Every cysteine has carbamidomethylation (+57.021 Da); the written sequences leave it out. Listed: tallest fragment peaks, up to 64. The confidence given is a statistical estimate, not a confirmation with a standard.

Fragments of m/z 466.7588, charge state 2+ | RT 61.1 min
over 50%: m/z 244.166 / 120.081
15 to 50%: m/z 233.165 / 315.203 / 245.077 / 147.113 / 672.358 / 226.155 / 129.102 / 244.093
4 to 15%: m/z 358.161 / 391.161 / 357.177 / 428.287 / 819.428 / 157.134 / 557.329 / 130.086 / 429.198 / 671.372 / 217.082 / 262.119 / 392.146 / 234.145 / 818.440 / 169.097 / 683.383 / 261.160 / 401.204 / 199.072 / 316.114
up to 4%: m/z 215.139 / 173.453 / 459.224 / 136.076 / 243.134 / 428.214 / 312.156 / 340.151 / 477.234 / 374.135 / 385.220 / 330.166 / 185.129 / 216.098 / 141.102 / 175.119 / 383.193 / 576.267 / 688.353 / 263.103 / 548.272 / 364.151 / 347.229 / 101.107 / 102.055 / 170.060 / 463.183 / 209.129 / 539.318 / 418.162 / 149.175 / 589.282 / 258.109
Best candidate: IFN[Deamidated]EIAPK [secure]
PTMs: deamidation on N3; Monoisotopic mass: 931.5015 Da; Error: +1.7 ppm; Intensity explained: 77%; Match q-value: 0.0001; Protein's organism: Fusobacterium nucleatum; Neutral mass: 931.503 Da; Order not shown by the fragments: none
Peak identities: y1 (147.11), y2 (244.17), y3 (315.20), y4 (428.29), y5 (557.33), y6 (672.36), y7 (819.43), b2 (261.16), y1-H2O (129.10), y1-NH3 (130.09), y2-H2O (226.16), y5-H2O (539.32), a2 (233.17), int AP-CO (141.10), int IA-CO (157.13), int AP (169.10), int IA (185.13), int EI-CO (215.14), int N[Deamidated]E-CO (217.08), int EI (243.13), int N[Deamidated]E (245.08), int FN[Deamidated] (263.10), int N[Deamidated]EI-H2O (340.15), int N[Deamidated]EI (358.16), int FN[Deamidated]E-H2O (374.14), int FN[Deamidated]E (392.15), int N[Deamidated]EIA (429.20), imm. K (101.11), imm. E (102.06), imm. F (120.08)

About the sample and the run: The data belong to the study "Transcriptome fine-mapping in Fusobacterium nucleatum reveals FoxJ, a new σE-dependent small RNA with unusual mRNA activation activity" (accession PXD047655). The material is from Fusobacterium nucleatum subsp. nucleatum ATCC 23726. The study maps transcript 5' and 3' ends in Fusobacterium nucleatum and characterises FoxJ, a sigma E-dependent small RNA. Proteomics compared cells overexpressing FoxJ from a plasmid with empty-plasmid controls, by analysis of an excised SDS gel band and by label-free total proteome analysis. Conditions of this sample: strain: ATCC 23726; material: cells; genome: NZ_CP028109.1. Proteolysis was carried out with trypsin. The measurements used Orbitrap Fusion as the mass spectrometer and HCD for fragmentation.